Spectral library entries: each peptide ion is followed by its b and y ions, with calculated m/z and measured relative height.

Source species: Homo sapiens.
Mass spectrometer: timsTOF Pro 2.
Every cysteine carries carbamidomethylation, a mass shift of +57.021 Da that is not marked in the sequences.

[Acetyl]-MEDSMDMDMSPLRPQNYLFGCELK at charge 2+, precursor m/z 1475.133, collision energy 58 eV
260.197 100 y2
389.239 54 y3
505.160 45 b4
549.270 36 y4
606.292 78 y5
636.200 75 b5
751.227 46 b6
753.360 53 y6
866.444 68 y7
882.268 98 b7
997.295 72 b8
1029.507 9 y8
1143.550 79 y9
1368.662 35 y11
1581.605 83 b13

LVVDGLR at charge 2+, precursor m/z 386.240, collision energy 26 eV
213.160 83 b2
345.224 96 y3
460.251 36 y4
559.320 100 y5
658.388 35 y6

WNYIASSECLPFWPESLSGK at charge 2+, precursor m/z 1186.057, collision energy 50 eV
301.130 62 b2
464.193 91 b3
491.282 42 y5
577.277 53 b4
620.325 100 y6
648.314 92 b5
717.378 74 y7
735.346 50 b6
903.457 70 y8
1147.578 25 y10
1260.662 50 y11
1321.588 8 b11

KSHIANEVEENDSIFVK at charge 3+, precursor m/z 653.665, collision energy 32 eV
269.161 8 b5²⁺
393.250 39 y3
440.238 97 b8²⁺
466.277 45 b4
504.759 100 b9²⁺
590.298 91 y10²⁺
593.366 75 y5
727.331 85 b13²⁺
780.400 53 b7
822.436 97 y7
879.468 52 b8
951.478 8 y8
1008.511 41 b9
1080.521 59 y9
1137.553 31 b10

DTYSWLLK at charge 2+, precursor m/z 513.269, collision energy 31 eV
373.281 32 y3
559.360 36 y4
646.392 60 y5
809.456 100 y6
910.503 30 y7